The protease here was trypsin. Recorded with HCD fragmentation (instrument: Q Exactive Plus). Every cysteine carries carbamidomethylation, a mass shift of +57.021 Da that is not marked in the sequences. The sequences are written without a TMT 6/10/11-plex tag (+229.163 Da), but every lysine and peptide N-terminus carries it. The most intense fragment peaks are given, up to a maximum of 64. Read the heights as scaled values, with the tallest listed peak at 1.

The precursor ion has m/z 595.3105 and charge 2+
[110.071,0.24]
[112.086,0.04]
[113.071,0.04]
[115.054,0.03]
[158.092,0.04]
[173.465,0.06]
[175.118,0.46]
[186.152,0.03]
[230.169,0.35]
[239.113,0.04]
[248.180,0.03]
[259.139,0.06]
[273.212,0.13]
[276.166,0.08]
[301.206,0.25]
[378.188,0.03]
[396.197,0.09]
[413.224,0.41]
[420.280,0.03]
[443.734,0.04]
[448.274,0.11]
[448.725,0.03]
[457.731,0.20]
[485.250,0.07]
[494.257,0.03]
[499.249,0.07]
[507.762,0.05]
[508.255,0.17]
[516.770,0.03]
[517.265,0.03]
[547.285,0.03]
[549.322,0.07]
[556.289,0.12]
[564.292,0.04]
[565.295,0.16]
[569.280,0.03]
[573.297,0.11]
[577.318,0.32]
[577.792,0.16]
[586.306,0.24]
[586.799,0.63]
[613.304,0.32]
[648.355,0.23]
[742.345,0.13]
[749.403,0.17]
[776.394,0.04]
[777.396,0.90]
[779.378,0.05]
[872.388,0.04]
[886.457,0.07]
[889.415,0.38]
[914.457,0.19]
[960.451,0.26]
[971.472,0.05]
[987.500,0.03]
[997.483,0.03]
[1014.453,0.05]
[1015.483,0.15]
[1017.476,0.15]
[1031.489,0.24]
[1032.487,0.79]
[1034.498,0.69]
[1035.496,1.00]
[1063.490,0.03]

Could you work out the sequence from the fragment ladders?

In neutral form, the 2+ precursor at m/z 595.3105 has a mass of 1188.606 Da.

The y ladder begins at 19.018 (water plus a proton) and is read from the C-terminus:
y1 175.118: +156.100 = R
y2 276.166: +101.048 = T
y3 413.224: +137.058 = H
y5 613.304: +200.080 = a gap consistent with A + E
y6 742.345: +129.041 = E
y7 889.415: +147.070 = F
Difference between MH+ and the last y ion: 300.20 = A with the terminal +229.16

Starting from a proton (1.007), the b series reads from the N-terminus:
b1 301.206: +300.199 = A with the terminal +229.16
b2 448.274: +147.068 = F
b3 577.318: +129.044 = E
b4 648.355: +71.037 = A
b5 777.396: +129.041 = E
b6 914.457: +137.061 = H
Between the last b ion and the whole peptide (MH+ - H2O): 257.15 = a gap consistent with R + T

It matches AFEAEHTR, which is 1188.609 Da by calculation.

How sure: confident, 99%
Labelled peaks:
777.396,b5
586.799,p-NH3++
175.118,y1
413.224,y3
889.415,y7
230.169,intact tag
613.304,y5
577.318,b3
301.206,b1
586.306,p-H2O++
110.071,immonium H
648.355,b4
457.731,b6++
914.457,b6
508.255,b7++
749.403,a5
273.212,a1
742.345,y6
448.274,b2
396.197,y3-NH3
276.166,y2
886.457,a6
549.322,a3
499.249,b7-H2O++
259.139,y2-NH3
872.388,y7-NH3
112.086,immonium R-NH3
239.113,internal HT
158.092,y1-NH3
420.280,a2
997.483,b7-H2O
448.725,b6-H2O++